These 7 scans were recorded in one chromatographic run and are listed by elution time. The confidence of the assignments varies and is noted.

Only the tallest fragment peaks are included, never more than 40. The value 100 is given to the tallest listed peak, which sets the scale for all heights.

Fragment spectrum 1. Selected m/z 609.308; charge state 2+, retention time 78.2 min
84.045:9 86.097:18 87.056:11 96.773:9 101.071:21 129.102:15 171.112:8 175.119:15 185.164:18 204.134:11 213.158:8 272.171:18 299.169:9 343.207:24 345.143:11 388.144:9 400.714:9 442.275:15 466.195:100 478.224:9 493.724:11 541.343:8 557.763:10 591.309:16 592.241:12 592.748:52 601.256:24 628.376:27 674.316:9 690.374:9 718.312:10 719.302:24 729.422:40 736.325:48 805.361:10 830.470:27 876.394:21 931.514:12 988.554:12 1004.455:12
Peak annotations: imm(E-H2O) (84.045) | imm(L/I) (86.097) | imm(N) (87.056) | imm(Q) (101.071) | y1 (175.119) | a2 (185.164) | b2 (213.158) | y8-H2O²⁺ (493.724) | y5 (674.316) | y6 (805.361) | y7 (876.394) | y8 (1004.455)
Best candidate: VLQAMNQEQR at M+1
Assignment confidence: fairly high
Bond coverage: 5 of 9
Observed mass: 1216.601 Da (M+1 peak)

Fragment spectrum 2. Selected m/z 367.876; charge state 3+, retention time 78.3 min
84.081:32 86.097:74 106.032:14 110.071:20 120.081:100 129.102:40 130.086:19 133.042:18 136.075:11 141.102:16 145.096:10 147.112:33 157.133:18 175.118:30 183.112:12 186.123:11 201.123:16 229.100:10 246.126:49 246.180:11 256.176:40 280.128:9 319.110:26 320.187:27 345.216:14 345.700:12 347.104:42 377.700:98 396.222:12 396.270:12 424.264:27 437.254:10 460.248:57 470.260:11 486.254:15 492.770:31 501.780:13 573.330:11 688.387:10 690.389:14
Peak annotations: imm(K-NH3) (84.081) | y1-H2O (129.102) | y1-NH3 (130.086) | y1 (147.112) | a2 (201.123) | y2 (246.180) | b3-H2O (396.222) | y7²⁺ (437.254) | y8-H2O²⁺ (492.770) | y8²⁺ (501.780) | y6 (688.387)
Best candidate: VEK[Carbamidomethyl]VEDVVK
Assignment confidence: very low
Observed mass: 1100.606 Da

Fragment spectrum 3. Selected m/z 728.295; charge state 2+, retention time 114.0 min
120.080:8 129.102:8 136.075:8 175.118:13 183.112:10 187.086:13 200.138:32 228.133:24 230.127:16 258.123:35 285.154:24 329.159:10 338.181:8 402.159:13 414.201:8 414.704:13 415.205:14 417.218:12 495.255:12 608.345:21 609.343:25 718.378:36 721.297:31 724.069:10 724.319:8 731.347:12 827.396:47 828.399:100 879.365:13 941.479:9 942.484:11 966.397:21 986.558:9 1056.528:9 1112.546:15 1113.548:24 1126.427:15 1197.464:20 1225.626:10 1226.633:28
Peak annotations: y1-H2O (129.102) | a2 (230.127) | b2 (258.123) | b3 (329.159) | y6 (721.297) | y8 (879.365) | y9 (966.397) | y10 (1126.427) | y11 (1197.464)
Best candidate: AWAC[Carbamidomethyl]SGTPADC[Carbamidomethyl]MK at M+1
Assignment confidence: fairly high
Bond coverage: 5 of 12
Observed mass: 1454.575 Da (M+1 peak)

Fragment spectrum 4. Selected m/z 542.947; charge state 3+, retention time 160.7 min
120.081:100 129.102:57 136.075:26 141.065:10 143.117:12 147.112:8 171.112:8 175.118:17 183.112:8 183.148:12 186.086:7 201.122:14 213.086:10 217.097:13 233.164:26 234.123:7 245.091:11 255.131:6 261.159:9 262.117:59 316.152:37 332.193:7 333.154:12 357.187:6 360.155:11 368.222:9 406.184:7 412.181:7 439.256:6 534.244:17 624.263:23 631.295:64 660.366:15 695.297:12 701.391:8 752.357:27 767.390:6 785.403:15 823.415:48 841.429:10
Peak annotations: a2 (143.117) | b2 (171.112) | y1 (175.118) | y5²⁺ (316.152) | y3 (406.184) | y4 (534.244) | y5 (631.295) | b8-H2O (767.390) | b8 (785.403) | y7 (841.429)
Best candidate: LGIGDVTEPLPQAC[Carbamidomethyl]R at M+1
Assignment confidence: fairly high
Bond coverage: 6 of 14
Observed mass: 1625.819 Da (M+1 peak)

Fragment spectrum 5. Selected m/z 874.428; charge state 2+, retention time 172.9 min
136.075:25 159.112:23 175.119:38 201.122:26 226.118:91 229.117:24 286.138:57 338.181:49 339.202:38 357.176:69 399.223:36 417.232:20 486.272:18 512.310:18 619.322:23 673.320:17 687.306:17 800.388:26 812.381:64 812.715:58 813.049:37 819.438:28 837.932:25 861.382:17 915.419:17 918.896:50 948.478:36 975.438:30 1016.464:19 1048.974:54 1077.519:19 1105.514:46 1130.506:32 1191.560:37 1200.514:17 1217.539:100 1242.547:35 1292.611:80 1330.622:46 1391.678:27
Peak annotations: imm(Y) (136.075) | y1 (175.119) | b3-H2O (286.138) | y2 (338.181) | b4-H2O (399.223) | b4 (417.232) | b5-H2O (512.310) | y5 (687.306) | y6 (800.388) | y7 (915.419) | y8 (1016.464) | y9 (1130.506) | y10-NH3 (1200.514) | y10 (1217.539) | y11 (1330.622)
Best candidate: TTTLLSNTDLAYDYR at M+1
Assignment confidence: high
Bond coverage: 9 of 14
Observed mass: 1746.841 Da (M+1 peak)

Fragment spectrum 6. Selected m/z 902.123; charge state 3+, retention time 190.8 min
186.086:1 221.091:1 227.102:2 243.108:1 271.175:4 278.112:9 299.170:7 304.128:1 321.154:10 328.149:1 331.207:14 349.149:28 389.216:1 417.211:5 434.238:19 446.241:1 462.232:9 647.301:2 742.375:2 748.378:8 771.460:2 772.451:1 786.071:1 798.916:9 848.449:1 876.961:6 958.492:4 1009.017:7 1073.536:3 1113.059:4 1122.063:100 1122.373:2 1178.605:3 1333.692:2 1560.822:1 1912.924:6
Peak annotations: int(GGA) (186.086) | b2 (221.091) | int(PE) (227.102) | b3 (278.112) | int(GGAI) (299.170) | a4 (321.154) | int(PET) (328.149) | y3 (331.207) | b4 (349.149) | int(YGVP) (417.211) | a5 (434.238) | b5 (462.232) | int(PETYGV) (647.301) | y14²⁺ (798.916) | y15²⁺ (848.449) | y16²⁺ (876.961) | y17²⁺ (958.492) | y18²⁺ (1009.017) | y19²⁺ (1073.536) | y20-H2O²⁺ (1113.059) | y20²⁺ (1122.063) | y21²⁺ (1178.605)
Best candidate: YGGAIPETYGVPVEEIQEGIRN[Deamidated]GVR
Assignment confidence: fairly high
Bond coverage: 11 of 24
Observed mass: 2703.347 Da

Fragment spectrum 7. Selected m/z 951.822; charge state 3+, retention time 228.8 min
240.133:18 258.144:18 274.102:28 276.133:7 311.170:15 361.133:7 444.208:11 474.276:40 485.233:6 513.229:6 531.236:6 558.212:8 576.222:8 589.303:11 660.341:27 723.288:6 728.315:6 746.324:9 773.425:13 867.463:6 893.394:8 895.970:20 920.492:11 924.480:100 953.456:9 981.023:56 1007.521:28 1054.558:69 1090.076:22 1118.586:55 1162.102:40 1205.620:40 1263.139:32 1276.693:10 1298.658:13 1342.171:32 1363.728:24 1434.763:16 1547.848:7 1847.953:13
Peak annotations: b3-H2O (240.133) | b3 (258.144) | int(SAD) (274.102) | int(GAF) (276.133) | b4-H2O (311.170) | int(SADS) (361.133) | b5 (444.208) | y4 (474.276) | b6-H2O (513.229) | b6 (531.236) | y5 (589.303) | y6 (660.341) | b9-H2O (728.315) | b9 (746.324) | y7 (773.425) | y16²⁺ (867.463) | b10 (893.394) | y17²⁺ (895.970) | y8 (920.492) | y18²⁺ (924.480) | y19²⁺ (981.023) | y9 (1007.521) | y20²⁺ (1054.558) | y21²⁺ (1090.076) | y22²⁺ (1118.586) | y23²⁺ (1162.102) | y24²⁺ (1205.620) | y25²⁺ (1263.139) | y11 (1276.693) | y26²⁺ (1298.658) | y27²⁺ (1342.171) | y12 (1363.728) | y13 (1434.763) | y14 (1547.848) | y18 (1847.953)
Best candidate: AVSADSSGAFIGGGELASLK[Formyl]SFIADGNKR
Assignment confidence: medium
Alternatives: AVSADSSGAFIGGGELAS[Formyl]LKSFIADGNKR (very low)
Observed mass: 2852.444 Da

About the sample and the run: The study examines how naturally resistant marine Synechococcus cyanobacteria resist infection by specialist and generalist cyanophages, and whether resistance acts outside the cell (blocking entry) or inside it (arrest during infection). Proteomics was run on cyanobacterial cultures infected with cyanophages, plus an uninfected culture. Recorded for this sample: organism: Synechococcus; treatment: cyanophage infection. Proteins were proteolysed with trypsin. Instrument: Q Exactive; fragmentation: HCD.